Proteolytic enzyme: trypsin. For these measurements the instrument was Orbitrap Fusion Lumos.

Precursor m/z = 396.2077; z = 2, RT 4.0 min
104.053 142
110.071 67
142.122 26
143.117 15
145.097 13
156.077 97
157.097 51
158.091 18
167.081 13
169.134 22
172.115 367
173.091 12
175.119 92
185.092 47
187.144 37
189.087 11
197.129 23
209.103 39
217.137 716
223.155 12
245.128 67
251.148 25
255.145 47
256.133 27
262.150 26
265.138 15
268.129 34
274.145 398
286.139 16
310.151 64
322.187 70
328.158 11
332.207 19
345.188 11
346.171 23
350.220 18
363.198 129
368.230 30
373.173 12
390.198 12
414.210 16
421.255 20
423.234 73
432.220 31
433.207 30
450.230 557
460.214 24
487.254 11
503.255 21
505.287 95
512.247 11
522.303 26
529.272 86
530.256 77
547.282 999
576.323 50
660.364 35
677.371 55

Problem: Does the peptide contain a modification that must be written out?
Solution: None.

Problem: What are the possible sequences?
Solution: MLPSTSR (confidence 99%)

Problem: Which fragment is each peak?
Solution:
- 547.28: y5
- 217.14: a2
- 450.23: y4
- 274.15: y5++
- 104.05: immonium M
- 363.20: y3
- 175.12: y1
- 529.27: y5-H2O
- 245.13: b2
- 157.10: PS-CO internal
- 185.09: PS internal
- 660.36: y6
- 268.13: PST-H2O internal
- 432.22: y4-H2O
- 433.21: y4-NH3
- 262.15: y2
- 346.17: y3-NH3
- 158.09: y1-NH3
- 286.14: PST internal
- 265.14: y5-H2O++
- 167.08: PS-H2O internal
- 373.17: PSTS internal
- 345.19: y3-H2O
- 189.09: ST internal

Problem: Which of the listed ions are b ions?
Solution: b2.